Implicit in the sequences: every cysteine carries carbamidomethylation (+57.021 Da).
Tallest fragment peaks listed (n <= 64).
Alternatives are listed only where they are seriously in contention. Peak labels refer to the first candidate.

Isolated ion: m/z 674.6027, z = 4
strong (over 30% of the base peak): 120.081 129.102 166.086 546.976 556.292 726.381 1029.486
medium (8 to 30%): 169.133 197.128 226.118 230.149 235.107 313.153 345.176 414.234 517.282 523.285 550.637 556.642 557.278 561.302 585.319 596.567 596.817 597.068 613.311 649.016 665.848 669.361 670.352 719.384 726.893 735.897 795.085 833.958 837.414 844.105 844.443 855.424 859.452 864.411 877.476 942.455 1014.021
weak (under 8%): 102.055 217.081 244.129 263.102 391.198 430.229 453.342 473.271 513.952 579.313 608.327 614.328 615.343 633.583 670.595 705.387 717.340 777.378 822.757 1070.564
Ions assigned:
102.06  immonium E
120.08  immonium F
166.09  y1
169.13  internal PV-CO
197.13  internal PV
217.08  internal SE
230.15  b2
235.11  internal DF-CO
244.13  internal KD
263.10  internal DF
313.15  y2
345.18  b3
391.20  internal KDF
414.23  internal GIKD
430.23  b8++
473.27  b4
523.29  b15+++
585.32  b17+++
613.31  y11++
614.33  b18+++
615.34  b11++
669.36  y5
670.35  p-NH3++++
726.38  y6
726.89  b14-H2O++
735.90  b14++
795.09  b23+++
822.76  y23+++
833.96  b16++
837.41  y7-H2O
844.11  b24+++
844.44  b24+++ isotope
855.42  y7
859.45  b8
877.48  b17++
942.46  y8
1014.02  b20++
1029.49  y9
1070.56  b21++
Suggested sequence: TKDKSVAEKNKGPSPVSSEGIKDFF [confident]
Calculated mass: 2694.3865 Da; Matched intensity: 60%; Backbone bonds with an ion: 15 of 24; Source protein: Solute carrier family 12 member 5 (SLC12A5, Q9H2X9); Order not fixed by the main ion series: T1-K2, S5-E8, K9-K11, G12-S14, K22-D23

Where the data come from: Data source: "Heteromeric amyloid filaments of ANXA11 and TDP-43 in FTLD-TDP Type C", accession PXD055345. Origin (species): Homo sapiens. Sample conditions: material: prefrontal cortex, sarkosyl-insoluble filament extract; clinical group: FTLD-TDP type C; extract: sarkosyl-insoluble, chymotrypsin digest; fraction: 4. Proteolysis: chymotrypsin. Mass spectrometer: Q Exactive Plus. Fragmentation method: HCD.